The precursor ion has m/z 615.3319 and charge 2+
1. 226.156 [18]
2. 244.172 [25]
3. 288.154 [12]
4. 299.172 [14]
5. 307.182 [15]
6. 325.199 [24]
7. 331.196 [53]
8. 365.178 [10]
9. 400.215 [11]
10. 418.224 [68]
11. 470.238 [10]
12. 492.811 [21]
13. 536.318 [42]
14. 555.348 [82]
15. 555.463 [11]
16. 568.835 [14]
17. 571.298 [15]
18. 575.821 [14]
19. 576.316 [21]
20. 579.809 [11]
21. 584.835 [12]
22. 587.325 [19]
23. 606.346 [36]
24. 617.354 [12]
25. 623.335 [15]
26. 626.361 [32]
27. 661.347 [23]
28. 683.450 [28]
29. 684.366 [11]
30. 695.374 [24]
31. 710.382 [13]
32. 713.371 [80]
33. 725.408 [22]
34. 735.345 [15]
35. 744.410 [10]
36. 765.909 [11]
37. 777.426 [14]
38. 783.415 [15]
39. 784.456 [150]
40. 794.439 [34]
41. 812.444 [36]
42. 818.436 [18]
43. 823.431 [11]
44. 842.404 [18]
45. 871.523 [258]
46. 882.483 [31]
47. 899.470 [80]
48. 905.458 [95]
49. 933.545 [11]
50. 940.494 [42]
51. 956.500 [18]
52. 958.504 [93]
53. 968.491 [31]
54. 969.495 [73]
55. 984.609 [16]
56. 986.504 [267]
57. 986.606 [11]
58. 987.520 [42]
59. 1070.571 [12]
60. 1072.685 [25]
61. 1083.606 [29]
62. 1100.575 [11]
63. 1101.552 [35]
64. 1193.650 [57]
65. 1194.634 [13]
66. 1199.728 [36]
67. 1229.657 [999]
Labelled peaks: y3 +SPK at 331.20; y4 +S at 418.22; y7 +GSV at 661.35; y9 +PF at 905.46; y11^2 +PR at 579.81; b3 +APR at 325.20; b7 at 713.37; b8 +V at 812.44; b9 +S at 899.47; b10 +S at 986.50; y2-H2O at 226.16; y4-H2O at 400.22; y11-NH3^2 at 571.30; b3-H2O at 307.18; b7-H2O at 695.37; b8-H2O at 794.44; b10-H2O at 968.49; b10-NH3 at 969.50; a10 at 958.50; precursor at 1229.66
Sequences that fit:
1. APRPFGSVSSPK (0.99)
Modifications: none | Molecular formula: C55H88N16O16 | Calculated monoisotopic mass: 1228.6564 Da | Precursor mass error: -5.8 ppm | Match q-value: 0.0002 | Source protein: PDZ and LIM domain protein 5 (PDLIM5, Q96HC4) | Position in protein: 128-139 | Precursor neutral mass: 1228.649 Da | Stretches of unproven order: P2-R3, P4-F5, G6-S7, P11-K12

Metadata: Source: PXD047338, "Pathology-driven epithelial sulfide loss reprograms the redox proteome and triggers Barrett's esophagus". The sample is from Homo sapiens. Sample details: material: esophageal biopsy. The sample was digested using trypsin. These spectra were measured on timsTOF Pro 2.